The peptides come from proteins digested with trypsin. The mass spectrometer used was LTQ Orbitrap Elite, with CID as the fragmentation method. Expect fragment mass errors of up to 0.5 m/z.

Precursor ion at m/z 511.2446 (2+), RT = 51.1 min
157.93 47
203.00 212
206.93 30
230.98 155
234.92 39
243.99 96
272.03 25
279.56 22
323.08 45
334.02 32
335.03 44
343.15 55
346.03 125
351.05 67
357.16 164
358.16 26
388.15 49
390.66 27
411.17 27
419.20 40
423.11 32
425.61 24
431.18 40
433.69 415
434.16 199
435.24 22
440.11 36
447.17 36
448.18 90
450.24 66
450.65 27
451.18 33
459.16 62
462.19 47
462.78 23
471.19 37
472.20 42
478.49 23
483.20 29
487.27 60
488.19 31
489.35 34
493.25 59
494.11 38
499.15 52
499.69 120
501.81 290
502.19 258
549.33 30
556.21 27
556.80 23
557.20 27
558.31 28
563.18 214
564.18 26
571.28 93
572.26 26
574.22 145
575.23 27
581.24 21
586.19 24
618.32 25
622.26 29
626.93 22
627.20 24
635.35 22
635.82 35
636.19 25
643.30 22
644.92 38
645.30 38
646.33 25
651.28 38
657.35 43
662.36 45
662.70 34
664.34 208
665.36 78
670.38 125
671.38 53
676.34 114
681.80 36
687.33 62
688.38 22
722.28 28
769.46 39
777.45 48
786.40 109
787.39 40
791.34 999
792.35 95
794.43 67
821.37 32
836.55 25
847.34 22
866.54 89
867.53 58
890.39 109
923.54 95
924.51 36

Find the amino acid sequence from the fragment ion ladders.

A precursor at m/z 511.2446 with charge 2+ means a neutral mass of 1020.475 Da.

Series: y; read from: C-terminus; start: water plus a proton (19.018):
y2 335.03: +316.01 = a gap that could be C(+57.02) + R
y3 448.18: +113.15 = L/I
y4 563.18: +115.00 = D
y5 676.34: +113.16 = L/I
y6 791.34: +115.00 = D
y7 890.39: +99.05 = V
The gap from the last y ion to the whole peptide (MH+) is 131.09, which corresponds to M

b-ion series, N-terminus onward, starting at 1.007 (a proton):
b2 230.98: +229.97 = a gap that could be D + D, or E + T, or M + V
b3 346.03: +115.05 = D
b4 459.16: +113.13 = L/I
b5 574.22: +115.06 = D
b6 687.33: +113.11 = L/I
b7 847.34: +160.01 = C(+57.02)
MH+ minus water minus the last b ion: 156.13 = R

MVDLDLC(+57.02)R matches; calculated mass 1020.473 Da. The mass differences alone cannot distinguish L from I.

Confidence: 99%
Fragment matches: a(2) (203.00), b(2) (230.98), y(2) (335.03), b(3) (346.03), y(3) (448.18), b(4) (459.16), prec-18^2 (502.19), b(5)-18 (556.21), y(4) (563.18), y(4) isotope (564.18), b(5) (574.22), b(5) isotope (575.23), y(5) (676.34), b(6) (687.33), b(6) isotope (688.38), y(6) (791.34), y(6) isotope (792.35), b(7) (847.34), y(7) (890.39)